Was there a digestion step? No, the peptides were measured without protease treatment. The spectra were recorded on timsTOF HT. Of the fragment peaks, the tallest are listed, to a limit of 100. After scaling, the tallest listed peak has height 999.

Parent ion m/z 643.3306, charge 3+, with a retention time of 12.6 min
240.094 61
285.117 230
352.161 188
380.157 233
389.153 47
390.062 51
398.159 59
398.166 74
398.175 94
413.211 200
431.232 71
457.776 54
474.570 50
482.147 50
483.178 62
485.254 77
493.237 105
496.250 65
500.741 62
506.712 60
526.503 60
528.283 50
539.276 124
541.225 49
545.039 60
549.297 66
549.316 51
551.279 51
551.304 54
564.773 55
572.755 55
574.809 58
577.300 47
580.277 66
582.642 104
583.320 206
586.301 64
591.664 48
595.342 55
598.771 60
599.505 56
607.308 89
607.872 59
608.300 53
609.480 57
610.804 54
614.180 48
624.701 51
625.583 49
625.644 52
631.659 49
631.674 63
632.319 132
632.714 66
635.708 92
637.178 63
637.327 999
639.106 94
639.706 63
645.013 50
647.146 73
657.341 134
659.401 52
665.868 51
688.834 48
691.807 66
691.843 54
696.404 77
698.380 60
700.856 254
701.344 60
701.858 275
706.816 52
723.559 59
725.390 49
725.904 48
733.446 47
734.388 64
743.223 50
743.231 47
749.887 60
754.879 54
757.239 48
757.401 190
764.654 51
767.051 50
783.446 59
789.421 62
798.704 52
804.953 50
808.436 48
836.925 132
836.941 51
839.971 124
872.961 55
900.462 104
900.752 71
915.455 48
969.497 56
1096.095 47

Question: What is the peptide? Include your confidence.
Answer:
- QGAGTLSTDKGESLGIKHE 99%

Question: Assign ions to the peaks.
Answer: 240.094 b3-NH3, 285.117 y2, 398.166 b5-NH3, 413.211 y3, 485.254 y9(2+), 528.283 b6, 549.297 y10(2+), 583.320 y5, 637.327 prec-H2O(3+), 657.341 y12(2+), 691.843 y13-H2O(2+), 696.404 y6, 700.856 y13(2+), 749.887 b16-NH3(2+), 757.401 y14(2+), 783.446 y7, 900.462 y18(2+), 969.497 y9

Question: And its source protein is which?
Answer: Cysteine and glycine-rich protein 1 (Csrp1, P97315), residues 75 to 93.

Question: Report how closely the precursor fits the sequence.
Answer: The computed m/z is 643.3288; the error is therefore +2.7 ppm.

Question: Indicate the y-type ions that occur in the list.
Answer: y2, y3, y5, y6, y7, y9, y10, y12, y13, y14 and y18.

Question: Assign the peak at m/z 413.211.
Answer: The peak at m/z 413.211 is the ion y3, which here means the last 3 residues (KHE), charge 1+.